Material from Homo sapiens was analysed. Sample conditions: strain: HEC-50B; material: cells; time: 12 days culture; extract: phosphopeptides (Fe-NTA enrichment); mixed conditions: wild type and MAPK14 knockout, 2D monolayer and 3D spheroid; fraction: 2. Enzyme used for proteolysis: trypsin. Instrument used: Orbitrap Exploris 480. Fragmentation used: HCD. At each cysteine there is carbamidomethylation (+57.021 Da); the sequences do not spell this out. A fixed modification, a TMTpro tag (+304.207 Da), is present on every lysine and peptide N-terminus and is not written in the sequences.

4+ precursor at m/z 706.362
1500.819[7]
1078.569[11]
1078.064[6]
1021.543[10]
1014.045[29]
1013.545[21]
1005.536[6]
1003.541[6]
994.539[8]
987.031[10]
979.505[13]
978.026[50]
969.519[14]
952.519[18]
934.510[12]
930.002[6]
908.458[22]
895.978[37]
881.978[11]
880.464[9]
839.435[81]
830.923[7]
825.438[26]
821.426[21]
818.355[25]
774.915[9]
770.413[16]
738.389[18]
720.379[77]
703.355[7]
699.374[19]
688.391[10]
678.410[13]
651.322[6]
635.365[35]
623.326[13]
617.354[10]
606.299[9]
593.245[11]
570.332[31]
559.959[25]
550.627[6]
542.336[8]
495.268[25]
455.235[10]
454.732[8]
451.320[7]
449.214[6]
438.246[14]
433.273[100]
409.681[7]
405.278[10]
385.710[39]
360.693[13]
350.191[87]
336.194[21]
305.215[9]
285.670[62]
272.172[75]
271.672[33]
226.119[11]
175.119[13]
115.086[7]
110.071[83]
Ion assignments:
m/z 110.071: imm(H)
m/z 175.119: y1
m/z 226.119: int(PQ)
m/z 272.172: y2
m/z 285.670: b2++
m/z 305.215: intact tag
m/z 350.191: b3++
m/z 360.693: y7-H3PO4++
m/z 385.710: b4++
m/z 405.278: a1
m/z 409.681: y7++
m/z 433.273: b1
m/z 438.246: y4-H3PO4
m/z 455.235: int(PSNR)
m/z 495.268: y5-H3PO4
m/z 542.336: a2
m/z 559.959: b12+++
m/z 570.332: b2
m/z 593.245: y5
m/z 623.326: y6-H3PO4
m/z 699.374: b3
m/z 720.379: y7-H3PO4
m/z 770.413: b4
m/z 774.915: b11++
m/z 818.355: y7
m/z 821.426: y8-H3PO4
m/z 830.923: b12-NH3++
m/z 839.435: b12++
m/z 895.978: b13++
m/z 934.510: y9-H3PO4
m/z 952.519: b14++
m/z 978.026: y18-H3PO4++
m/z 994.539: b15-NH3++
m/z 1013.545: y19-H3PO4++
m/z 1014.045: y19-H3PO4++ iso1
m/z 1078.064: y20-H3PO4++
m/z 1078.569: y20-H3PO4++ iso1
m/z 1500.819: y14-H3PO4
Suggested sequence: QHEAPSNRPLNELLTPQGPS[+79.9663]PR
Confidence in the match: 99%
Competing matches: none found
Modifications: phosphorylation on S20
Molecular formula: C112[13C]7H194N35[15N]2O40P
Backbone bonds with an ion: 12 of 21